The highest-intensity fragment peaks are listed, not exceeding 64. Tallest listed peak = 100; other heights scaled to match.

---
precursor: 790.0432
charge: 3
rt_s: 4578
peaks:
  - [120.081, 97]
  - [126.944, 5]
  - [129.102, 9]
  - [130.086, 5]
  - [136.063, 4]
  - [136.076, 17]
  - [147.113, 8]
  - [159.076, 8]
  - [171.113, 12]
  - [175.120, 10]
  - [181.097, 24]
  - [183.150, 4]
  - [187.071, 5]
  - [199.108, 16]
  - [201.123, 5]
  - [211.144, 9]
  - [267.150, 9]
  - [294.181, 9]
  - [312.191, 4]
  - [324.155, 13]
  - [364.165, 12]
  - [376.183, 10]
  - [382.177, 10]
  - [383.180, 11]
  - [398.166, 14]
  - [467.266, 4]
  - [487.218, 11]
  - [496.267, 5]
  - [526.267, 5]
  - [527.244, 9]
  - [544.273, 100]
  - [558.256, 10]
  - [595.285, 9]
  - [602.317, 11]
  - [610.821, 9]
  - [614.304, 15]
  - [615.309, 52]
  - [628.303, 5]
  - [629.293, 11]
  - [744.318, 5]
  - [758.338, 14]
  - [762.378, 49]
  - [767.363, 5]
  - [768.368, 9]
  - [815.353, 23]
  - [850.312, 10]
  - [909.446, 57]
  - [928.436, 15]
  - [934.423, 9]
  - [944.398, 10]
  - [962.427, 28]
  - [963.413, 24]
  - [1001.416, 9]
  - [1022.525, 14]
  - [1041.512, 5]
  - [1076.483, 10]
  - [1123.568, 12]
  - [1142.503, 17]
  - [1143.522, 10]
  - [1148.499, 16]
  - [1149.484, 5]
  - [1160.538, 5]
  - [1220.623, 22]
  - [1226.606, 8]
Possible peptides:
#1 DAPPEYAAEGFPTIFFAPANDK (prob. 0.99)
Theoretical neutral mass: 2367.1059 Da
Explained intensity: 70%
Bond coverage: 14 of 21
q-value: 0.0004
Cleavage: one end was not made by the enzyme
Stretches of unproven order: D1-A2, P3-A7, P18-A19, N20-D21
Fragment matches:
147.113 y1 +K
376.183 y3 +ND
544.273 y5 +PA
615.309 y6 +A
762.378 y7 +F
909.446 y8 +F
1022.525 y9 +I
1123.568 y10 +T
1220.623 y11 +P
610.821 y11^2
187.071 b2 +DA
744.318 b7
815.353 b8 +A
944.398 b9 +E
1001.416 b10 +G
1148.499 b11 +F
129.102 y1-H2O
130.086 y1-NH3
526.267 y5-H2O
527.244 y5-NH3
768.368 y14-H2O^2
159.076 a2
171.113 PT-CO internal
181.097 PT-H2O internal
199.108 PT internal
294.181 PTI-H2O internal
312.191 PTI internal
324.155 PPE internal
398.166 PAND internal
487.218 PPEY internal
558.256 PPEYA internal
629.293 PPEYAA internal
120.081 imm F
136.076 imm Y

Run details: Enzymatic digestion was performed using trypsin. The peptide ions were fragmented by HCD.